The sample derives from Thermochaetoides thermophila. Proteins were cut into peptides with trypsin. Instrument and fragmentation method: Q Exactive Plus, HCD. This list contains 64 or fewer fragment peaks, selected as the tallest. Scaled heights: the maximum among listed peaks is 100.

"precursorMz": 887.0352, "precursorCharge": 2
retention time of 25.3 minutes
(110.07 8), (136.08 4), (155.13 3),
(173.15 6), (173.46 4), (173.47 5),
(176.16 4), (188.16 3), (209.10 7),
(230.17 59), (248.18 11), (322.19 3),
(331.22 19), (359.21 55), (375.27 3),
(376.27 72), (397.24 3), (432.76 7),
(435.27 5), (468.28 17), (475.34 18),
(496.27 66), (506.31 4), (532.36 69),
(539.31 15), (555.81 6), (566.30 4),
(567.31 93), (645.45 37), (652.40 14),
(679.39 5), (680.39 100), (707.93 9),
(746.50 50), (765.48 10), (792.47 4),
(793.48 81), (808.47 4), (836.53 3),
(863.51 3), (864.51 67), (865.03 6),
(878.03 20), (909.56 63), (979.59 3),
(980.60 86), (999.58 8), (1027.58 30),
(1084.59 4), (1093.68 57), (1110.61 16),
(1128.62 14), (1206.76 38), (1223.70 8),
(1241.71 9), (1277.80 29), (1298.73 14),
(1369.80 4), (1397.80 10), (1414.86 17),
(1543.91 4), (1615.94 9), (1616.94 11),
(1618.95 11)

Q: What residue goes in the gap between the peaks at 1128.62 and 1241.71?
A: Between the peaks lies a gap of 113.09, matching leucine or isoleucine (L/I), for which the residue mass is 113.08.

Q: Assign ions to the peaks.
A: y1 (376.27), y2 (475.34), y3 (532.36), y4 (645.45), y5 (746.50), y6 (909.56), y7 (980.60), y8 (1093.68), y9 (1206.76), y10 (1277.80), y11 (1414.86), y11^2+ (707.93), b1 (359.21), b2 (496.27), b3 (567.31), b4 (680.39), b5 (793.48), b6 (864.51), b6^2+ (432.76), b7 (1027.58), b8 (1128.62), b9 (1241.71), b10 (1298.73), b11 (1397.80), b8-H2O (1110.61), b8-H2O^2+ (555.81), b9-H2O (1223.70), a1 (331.22), a2 (468.28), a3 (539.31), a4 (652.40), a5 (765.48), a7 (999.58), a11 (1369.80), parent-H2O^2+ (878.03), internal HA (209.10), internal HAL (322.19), internal HALL (435.27), imm(H) (110.07), imm(Y) (136.08), tag ion (230.17)

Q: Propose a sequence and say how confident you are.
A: (tmt)-EHALLAYTLGVK(tmt) (0.99)

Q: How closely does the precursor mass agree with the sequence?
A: Expected m/z 887.0374; deviation -2.5 ppm.